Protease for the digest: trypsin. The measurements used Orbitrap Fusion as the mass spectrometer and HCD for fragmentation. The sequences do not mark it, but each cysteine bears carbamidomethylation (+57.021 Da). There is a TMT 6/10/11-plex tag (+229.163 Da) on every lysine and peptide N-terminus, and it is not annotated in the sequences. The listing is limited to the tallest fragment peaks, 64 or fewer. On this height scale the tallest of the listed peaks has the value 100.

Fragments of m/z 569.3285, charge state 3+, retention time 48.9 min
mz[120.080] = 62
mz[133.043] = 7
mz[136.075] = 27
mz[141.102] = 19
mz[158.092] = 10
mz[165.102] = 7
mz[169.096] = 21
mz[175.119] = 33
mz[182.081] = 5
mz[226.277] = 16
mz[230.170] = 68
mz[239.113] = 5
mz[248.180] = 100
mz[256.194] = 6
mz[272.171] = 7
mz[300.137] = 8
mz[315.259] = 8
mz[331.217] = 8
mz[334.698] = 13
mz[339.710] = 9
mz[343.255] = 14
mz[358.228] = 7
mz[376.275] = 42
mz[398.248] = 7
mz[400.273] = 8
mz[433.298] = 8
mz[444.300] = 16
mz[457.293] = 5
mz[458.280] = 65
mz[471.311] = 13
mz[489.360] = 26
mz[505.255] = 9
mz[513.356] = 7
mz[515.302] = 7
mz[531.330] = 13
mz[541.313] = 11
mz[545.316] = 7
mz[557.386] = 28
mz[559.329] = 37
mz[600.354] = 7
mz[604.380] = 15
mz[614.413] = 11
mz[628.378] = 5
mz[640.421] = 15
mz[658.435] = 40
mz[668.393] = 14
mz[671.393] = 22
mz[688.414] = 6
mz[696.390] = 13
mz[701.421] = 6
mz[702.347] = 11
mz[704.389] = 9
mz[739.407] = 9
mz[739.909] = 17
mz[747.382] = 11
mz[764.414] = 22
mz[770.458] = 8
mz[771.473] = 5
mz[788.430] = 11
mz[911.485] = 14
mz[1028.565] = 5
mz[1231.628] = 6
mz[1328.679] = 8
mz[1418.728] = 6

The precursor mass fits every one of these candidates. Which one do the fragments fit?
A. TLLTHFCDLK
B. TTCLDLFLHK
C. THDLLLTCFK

It is A, TLLTHFCDLK. The b and y ion matches total 10 for A, 2 for B and 3 for C.

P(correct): 0.99
Peak identities:
ion	m/z
whole tag	230.170
imm F	120.080
y1	376.275
b4	658.435
b3	557.386
y2	489.360
y4	764.414
b2	444.300
y3	604.380
b4-H2O	640.421
y5	911.485
y4-NH3	747.382
b1	331.217
b5²⁺	398.248
imm C(cam)	133.043